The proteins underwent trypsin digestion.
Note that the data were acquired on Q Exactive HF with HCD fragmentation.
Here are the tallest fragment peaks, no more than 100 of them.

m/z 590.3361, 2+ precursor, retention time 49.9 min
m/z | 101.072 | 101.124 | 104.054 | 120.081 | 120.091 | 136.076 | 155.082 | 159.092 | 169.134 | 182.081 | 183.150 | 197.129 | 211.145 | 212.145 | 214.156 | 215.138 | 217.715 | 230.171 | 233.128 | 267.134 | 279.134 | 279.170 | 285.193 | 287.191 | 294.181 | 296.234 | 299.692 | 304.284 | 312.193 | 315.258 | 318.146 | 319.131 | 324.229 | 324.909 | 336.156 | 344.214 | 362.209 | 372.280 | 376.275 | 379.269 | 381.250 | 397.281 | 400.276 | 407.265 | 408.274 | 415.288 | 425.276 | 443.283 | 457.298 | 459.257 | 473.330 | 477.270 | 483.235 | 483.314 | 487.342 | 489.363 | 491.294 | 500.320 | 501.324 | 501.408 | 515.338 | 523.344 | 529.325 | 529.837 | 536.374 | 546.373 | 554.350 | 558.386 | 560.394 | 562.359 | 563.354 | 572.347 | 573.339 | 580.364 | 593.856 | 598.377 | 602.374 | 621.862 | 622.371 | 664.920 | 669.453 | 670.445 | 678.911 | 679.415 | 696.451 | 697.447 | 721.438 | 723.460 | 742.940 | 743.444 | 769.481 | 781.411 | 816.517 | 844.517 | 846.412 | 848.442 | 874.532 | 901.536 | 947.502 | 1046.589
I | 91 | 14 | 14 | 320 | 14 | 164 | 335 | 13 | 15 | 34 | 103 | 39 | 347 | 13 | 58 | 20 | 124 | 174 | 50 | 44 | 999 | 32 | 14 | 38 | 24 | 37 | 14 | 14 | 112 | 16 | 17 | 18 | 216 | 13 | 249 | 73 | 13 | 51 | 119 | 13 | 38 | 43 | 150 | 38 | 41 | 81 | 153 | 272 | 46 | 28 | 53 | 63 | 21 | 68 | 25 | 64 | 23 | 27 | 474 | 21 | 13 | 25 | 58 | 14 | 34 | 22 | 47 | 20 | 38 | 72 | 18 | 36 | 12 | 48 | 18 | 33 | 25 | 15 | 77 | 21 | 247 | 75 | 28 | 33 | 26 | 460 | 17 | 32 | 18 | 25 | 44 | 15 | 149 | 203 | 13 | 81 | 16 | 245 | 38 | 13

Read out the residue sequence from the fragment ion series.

At charge 2+, a precursor m/z of 590.3361 gives a neutral mass of 1178.658 Da.

From the C-terminus, the y series, with water plus one proton (19.018) as its origin:
y1 182.081: +163.063 = Y
y2 279.134: +97.053 = P
y3 336.156: +57.022 = G
What is left from the last y ion to MH+: 843.51 = a gap of unknown composition

b series, read from the N-terminus, beginning at a proton (1.007):
b1 287.191: +286.184 = G with the terminal +229.16
b2 400.276: +113.085 = L/I
b3 501.324: +101.048 = T
b4 598.377: +97.053 = P
b5 697.447: +99.070 = V
b6 844.517: +147.070 = F
b7 901.536: +57.019 = G
From the final b ion to the full peptide (MH+, water subtracted): 260.12 = a mass that would fit L/I + M(+15.99), or P + Y

Result: (tmt)-GLTPVFGPY, 1178.654 Da (calculated). The steps do not tell L from I, so the letters chosen there are not shown by the ladders.

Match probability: 0.99
Peak identities:
mz,ion
182.081,y1 +Y
279.134,y2 +P
336.156,y3 +G
287.191,b1 +(tmt)-G
400.276,b2 +L
501.324,b3 +T
598.377,b4 +P
697.447,b5 +V
844.517,b6 +F
901.536,b7 +G
318.146,y3-H2O
483.314,b3-H2O
580.364,b4-H2O
372.280,a2
473.330,a3
669.453,a5
816.517,a6
155.082,internal GP
169.134,internal PV-CO
197.129,internal PV
215.138,internal LT
294.181,internal LTP-H2O
312.193,internal LTP
120.081,immonium F
136.076,immonium Y
230.171,tag ion